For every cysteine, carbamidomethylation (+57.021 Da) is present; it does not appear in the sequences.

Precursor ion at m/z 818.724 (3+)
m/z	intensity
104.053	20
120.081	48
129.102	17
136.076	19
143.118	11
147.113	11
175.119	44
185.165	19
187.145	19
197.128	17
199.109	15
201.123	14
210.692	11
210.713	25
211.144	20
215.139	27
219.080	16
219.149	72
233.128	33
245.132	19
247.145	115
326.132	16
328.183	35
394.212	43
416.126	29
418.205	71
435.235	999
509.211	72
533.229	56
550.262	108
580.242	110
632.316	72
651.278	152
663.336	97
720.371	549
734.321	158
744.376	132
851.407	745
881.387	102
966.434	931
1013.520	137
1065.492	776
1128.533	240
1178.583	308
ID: VFFPYTM(ox)AATMLVDMGIDPYR - 60% or VFFPYTMAATM(ox)LVDMGIDPYR - 40%
Measured neutral mass: 2453.150 Da
Fragment assignments for the first candidate: 104.053 immonium M | 120.081 immonium F | 136.076 immonium Y | 175.119 y1 | 219.080 int. M(ox)A | 219.149 a2 | 245.132 int. ML | 247.145 b2 | 394.212 b3 | 418.205 y3-NH3 | 435.235 y3 | 533.229 y4-NH3 | 550.262 y4 | 580.242 int. PYTM(ox)A | 651.278 int. PYTM(ox)AA | 663.336 y5 | 720.371 y6 | 851.407 y7 | 966.434 y8 | 1065.492 y9 | 1178.583 y10

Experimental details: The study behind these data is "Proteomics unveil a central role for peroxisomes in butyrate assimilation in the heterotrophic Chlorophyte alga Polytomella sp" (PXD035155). The specimen is from Polytomella sp. SAG 198.80. Digest: trypsin. Measured on Q Exactive HF.